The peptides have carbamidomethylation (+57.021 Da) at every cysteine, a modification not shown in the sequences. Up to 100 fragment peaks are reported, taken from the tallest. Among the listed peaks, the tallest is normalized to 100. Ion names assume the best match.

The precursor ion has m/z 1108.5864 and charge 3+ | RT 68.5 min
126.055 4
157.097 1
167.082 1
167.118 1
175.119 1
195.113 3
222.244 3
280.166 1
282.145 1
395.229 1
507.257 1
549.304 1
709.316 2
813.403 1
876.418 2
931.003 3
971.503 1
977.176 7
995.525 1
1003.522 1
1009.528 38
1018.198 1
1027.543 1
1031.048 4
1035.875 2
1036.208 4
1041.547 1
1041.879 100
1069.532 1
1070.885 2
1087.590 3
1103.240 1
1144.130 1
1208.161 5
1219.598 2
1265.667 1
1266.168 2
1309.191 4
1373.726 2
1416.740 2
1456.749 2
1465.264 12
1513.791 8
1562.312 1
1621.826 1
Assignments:
- 931.003: y17(2+)
- 995.525: y18(2+) +E
- 1031.048: y19(2+) +A
- 1087.590: y20(2+) +L
- 1144.130: y21(2+) +L
- 1208.161: y22(2+) +Q
- 1265.667: y23(2+) +D
- 1309.191: y24(2+) +S
- 1416.740: y26(2+) +SQ
- 1465.264: y27(2+) +P
- 1513.791: y28(2+) +P
- 1009.528: y28(3+)
- 1562.312: y29(2+) +P
- 1041.879: y29(3+)
- 1070.885: y30(3+) +S
- 395.229: b4
- 1456.749: y27-NH3(2+)
- 280.166: b3-H2O
- 282.145: SPP internal
- 507.257: PPPSQ internal
- 1266.168: y23(2+) M+1
Sequences that fit:
1. LSPPPSQSDQLLAESSSARPQLELHLRPQAA - strong, 90%
PTMs: none
Formula: C143H235N43O48
Theoretical neutral mass: 3322.7270 Da
Mass error: +3.1 ppm
Matched intensity: 81%
Source protein: Growth/differentiation factor 15 (GDF15, Q99988)
Location: 159-189
Neutral mass: 3322.737 Da

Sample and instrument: Organism: Homo sapiens. Sample details: material: bladder tissue; method: LC-MS/MS, Q Exactive HF. Peptides were fragmented with HCD.